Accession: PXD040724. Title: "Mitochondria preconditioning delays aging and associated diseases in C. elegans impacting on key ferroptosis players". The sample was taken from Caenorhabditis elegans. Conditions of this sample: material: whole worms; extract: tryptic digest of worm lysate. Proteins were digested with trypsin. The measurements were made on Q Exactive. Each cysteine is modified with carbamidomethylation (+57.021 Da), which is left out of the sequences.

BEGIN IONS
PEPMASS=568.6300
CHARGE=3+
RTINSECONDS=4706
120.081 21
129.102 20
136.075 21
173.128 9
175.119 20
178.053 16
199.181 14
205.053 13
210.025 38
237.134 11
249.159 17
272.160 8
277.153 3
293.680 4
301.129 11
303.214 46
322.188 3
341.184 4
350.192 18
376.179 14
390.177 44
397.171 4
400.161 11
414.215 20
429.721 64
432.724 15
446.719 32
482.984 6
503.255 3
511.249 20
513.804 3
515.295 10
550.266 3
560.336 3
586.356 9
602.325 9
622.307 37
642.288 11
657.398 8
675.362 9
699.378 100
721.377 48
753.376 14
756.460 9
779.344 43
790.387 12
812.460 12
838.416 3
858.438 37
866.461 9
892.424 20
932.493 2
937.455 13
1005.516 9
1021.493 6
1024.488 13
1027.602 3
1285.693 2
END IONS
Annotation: 175.12: y1 +R; 303.21: y2 +K; 515.30: y4 +PD; 602.33: y5 +S; 699.38: y6 +P; 350.19: y6++; 812.46: y7 +L; 400.16: b3 +DFH; 642.29: b5 +IE; 779.34: b6 +H; 390.18: b6++; 892.42: b7 +L; 446.72: b7++; 1005.52: b8 +L; 503.26: b8++; 341.18: y6-H2O++; 397.17: int. PSPD; 120.08: imm(F)
Proposed sequence: DFHIEHLLPSPDKR
How sure: 90%
Chemical formula: C77H118N22O22
Calculated monoisotopic mass: 1702.8791 Da
Precursor error: -6.4 ppm
Intensity explained: 42%
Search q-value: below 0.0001
Protein's organism: Caenorhabditis elegans
Observed mass: 1702.868 Da